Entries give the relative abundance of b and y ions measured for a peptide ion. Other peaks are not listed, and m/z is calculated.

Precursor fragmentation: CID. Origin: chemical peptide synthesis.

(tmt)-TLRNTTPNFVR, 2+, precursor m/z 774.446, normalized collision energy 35
331.218  12 b1
421.256  8 y3
444.302  12 b2
458.774  12 b6^2+
474.749  4 y8^2+
564.322  54 b8^2+
600.403  25 b3
609.341  21 y10^2+
632.352  42 y5
637.856  100 b9^2+
687.391  100 b10^2+
714.446  17 b4
733.399  29 y6
815.494  8 b5
834.447  29 y7
916.541  21 b6
948.490  50 y8
1127.637  17 b8
1274.705  21 b9
1373.774  75 b10

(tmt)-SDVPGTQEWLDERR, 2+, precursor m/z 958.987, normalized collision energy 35
317.202  2 b1
331.220  5 y2
432.229  56 b2
460.263  20 y3
531.298  18 b3
575.290  2 y4
645.315  6 y10^2+
685.372  6 b5
693.842  9 y11^2+
743.376  100 y12^2+
786.419  3 b6
800.889  3 y13^2+
871.931  27 b13^2+
874.453  8 y6
914.478  5 b7
1043.521  16 b8
1131.554  1 y8
1229.600  2 b9
1232.602  1 y9
1289.623  2 y10
1342.684  3 b10
1386.676  6 y11
1457.711  30 b11
1485.745  14 y12
1586.754  6 b12
1742.855  11 b13

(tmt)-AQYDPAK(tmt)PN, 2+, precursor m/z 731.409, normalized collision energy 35
230.114  7 y2
301.207  4 b1
329.708  1 y4^2+
429.266  8 b2
581.309  2 y8^2+
587.371  3 y3
592.329  5 b3
616.856  95 b7^2+
658.409  7 y4
665.382  26 b8^2+
707.356  100 b4
755.461  71 y5
804.409  2 b5
870.488  3 y6
875.446  3 b6
1033.552  4 y7
1161.610  2 y8
1232.704  4 b7

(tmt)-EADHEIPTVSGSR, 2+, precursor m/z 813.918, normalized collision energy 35
319.172  1 y3
359.213  11 b1
406.204  6 y4
430.250  8 b2
462.735  3 b6^2+
473.254  12 y9^2+
505.273  2 y5
511.261  1 b7^2+
545.277  100 b3
606.321  2 y6
654.835  4 b10^2+
682.336  20 b4
683.346  3 b11^2+
703.373  43 y7
726.862  2 b12^2+
816.457  4 y8
924.462  31 b6
945.500  10 y9
1082.559  89 y10
1197.586  5 y11
1221.631  2 b9
1268.623  9 y12
1452.717  2 b12

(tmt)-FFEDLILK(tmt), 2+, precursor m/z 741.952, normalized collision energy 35
358.268  1 y4^2+
376.276  41 y1
377.239  31 b1
480.302  1 y6^2+
489.360  46 y2
524.307  15 b2
602.444  28 y3
653.350  27 b3
715.528  84 y4
768.377  100 b4
830.555  26 y5
881.461  30 b5
959.597  15 y6
994.545  37 b6
1106.666  31 y7
1107.629  37 b7

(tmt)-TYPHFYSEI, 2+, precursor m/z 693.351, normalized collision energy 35
331.218  2 b1
348.177  2 y3
364.700  54 b4^2+
398.187  2 y6^2+
438.234  88 b5^2+
494.281  23 b2
511.240  7 y4
519.766  94 b6^2+
528.245  2 y8^2+
563.282  44 b7^2+
591.334  6 b3
627.803  100 b8^2+
658.308  10 y5
728.393  47 b4
795.367  1 y6
875.461  33 b5
892.420  9 y7
1038.525  7 b6
1125.557  1 b7

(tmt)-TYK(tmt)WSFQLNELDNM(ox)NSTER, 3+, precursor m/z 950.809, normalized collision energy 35
519.313  9 b4^2+
562.829  18 b5^2+
636.363  18 b6^2+
700.392  73 b7^2+
756.934  27 b8^2+
813.956  45 b9^2+
863.889  9 y14^2+
867.362  55 y7
878.477  73 b10^2+
935.019  18 b11^2+
982.389  18 y8
992.533  100 b12^2+
1049.554  9 b13^2+
1095.474  18 y9
1180.093  9 b15^2+
1260.605  9 y18^2+
1274.133  18 b17^2+
1338.559  36 y11

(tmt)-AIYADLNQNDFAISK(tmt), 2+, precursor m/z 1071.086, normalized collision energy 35
376.276  17 y1
414.291  23 b2
463.308  34 y2
576.392  28 y3
577.355  35 b3
633.338  1 y9^2+
647.429  14 y4
648.392  25 b4
763.419  100 b5
782.912  1 y12^2+
794.497  69 y5
864.444  7 y13^2+
876.503  28 b6
909.524  15 y6
920.986  2 y14^2+
990.546  22 b7
1023.567  21 y7
1118.604  16 b8
1151.626  15 y8
1232.647  13 b9
1265.669  41 y9
1347.674  65 b10
1378.753  78 y10
1493.780  27 y11
1494.743  29 b11
1564.817  33 y12
1565.780  28 b12
1678.864  33 b13
1727.880  21 y13
1765.896  11 b14

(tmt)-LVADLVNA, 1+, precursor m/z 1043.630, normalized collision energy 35
343.254  6 b1
442.323  11 b2
513.360  10 b3
628.387  82 b4
741.471  67 b5
840.539  100 b6
954.582  44 b7

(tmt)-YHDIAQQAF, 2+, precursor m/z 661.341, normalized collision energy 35
365.182  4 y3
379.705  2 b4^2+
415.224  3 b5^2+
465.227  2 y8^2+
479.253  15 b6^2+
493.241  1 y4
530.292  2 b2
543.282  73 b7^2+
564.278  5 y5
578.801  100 b8^2+
645.319  7 b3
758.403  13 b4
829.441  12 b5
957.499  12 b6

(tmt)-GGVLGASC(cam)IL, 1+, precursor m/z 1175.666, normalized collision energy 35
344.213  3 b2
443.282  18 b3
556.366  23 b4
613.387  23 b5
684.424  34 b6
733.391  3 y7
771.456  23 b7
889.481  1 y9
931.487  63 b8
1044.571  100 b9